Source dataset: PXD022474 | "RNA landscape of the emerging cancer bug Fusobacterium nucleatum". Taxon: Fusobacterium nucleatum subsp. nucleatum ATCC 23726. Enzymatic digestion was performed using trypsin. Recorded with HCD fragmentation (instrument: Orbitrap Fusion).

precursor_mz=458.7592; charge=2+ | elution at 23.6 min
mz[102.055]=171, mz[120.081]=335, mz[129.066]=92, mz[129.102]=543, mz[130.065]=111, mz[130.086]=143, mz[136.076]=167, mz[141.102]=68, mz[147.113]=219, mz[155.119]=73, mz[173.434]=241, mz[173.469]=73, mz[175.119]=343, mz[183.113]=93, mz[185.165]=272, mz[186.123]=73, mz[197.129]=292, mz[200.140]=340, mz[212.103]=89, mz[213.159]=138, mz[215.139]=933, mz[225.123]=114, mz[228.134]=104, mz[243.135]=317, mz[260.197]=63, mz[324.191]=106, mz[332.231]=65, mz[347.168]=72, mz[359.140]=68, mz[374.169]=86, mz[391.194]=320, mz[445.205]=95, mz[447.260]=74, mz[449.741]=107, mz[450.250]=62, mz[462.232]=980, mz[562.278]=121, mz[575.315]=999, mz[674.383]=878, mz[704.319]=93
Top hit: EIVLASER
Reliability: confident
Other possibilities: none
Chemical formula: C39H69N11O14
Theoretical neutral mass: 915.5025 Da
Error: +1.4 ppm
Matched intensity: 61%
Bonds covered: 5 of 7
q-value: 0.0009
Order taken from the database: E1-I2, S6-E7
Interpreted peaks:
a1+	102.06
y1+	175.12
internal IV-CO	185.17
internal IV	213.16
a2+	215.14
b2-H2O+	225.12
b2+	243.14
b3-H2O+	324.19
y3-NH3+	374.17
y3+	391.19
y4-NH3+	445.21
prec-NH3++	450.25
y4+	462.23
y5+	575.32
y6+	674.38